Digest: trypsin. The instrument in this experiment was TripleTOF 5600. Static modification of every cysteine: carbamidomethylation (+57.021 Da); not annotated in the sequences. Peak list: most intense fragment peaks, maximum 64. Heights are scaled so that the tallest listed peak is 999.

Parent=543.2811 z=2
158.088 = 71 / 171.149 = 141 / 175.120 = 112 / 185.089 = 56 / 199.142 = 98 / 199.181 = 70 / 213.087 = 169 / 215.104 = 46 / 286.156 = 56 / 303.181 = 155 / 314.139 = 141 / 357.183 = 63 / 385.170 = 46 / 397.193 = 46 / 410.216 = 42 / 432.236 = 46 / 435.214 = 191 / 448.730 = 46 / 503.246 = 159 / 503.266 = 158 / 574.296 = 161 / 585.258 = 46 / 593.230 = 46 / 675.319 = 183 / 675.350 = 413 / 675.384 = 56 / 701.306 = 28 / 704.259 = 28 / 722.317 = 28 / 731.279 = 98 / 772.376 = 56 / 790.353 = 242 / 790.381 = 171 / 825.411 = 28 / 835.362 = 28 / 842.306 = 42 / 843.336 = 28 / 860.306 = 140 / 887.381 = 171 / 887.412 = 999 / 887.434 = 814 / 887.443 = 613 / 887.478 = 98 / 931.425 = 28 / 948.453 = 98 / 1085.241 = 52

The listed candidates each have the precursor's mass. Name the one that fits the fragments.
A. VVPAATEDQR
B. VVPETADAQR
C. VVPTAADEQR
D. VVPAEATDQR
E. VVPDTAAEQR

E; VVPDTAAEQR. Matched b and y ions: 5 for A, 5 for B, 5 for C, 5 for D and 8 for E.

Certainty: 99%
Fragment assignments: y8 (887.412) | y6 (675.350) | y8-H2O(2+) (435.214) | y7 (790.381) | int PD (213.087) | y5 (574.296) | y4 (503.266) | y2 (303.181) | a2 (171.149) | int PDT (314.139) | y1 (175.120) | b2 (199.142) | y2-NH3 (286.156) | y7-H2O (772.376) | int PDTAAE (585.258)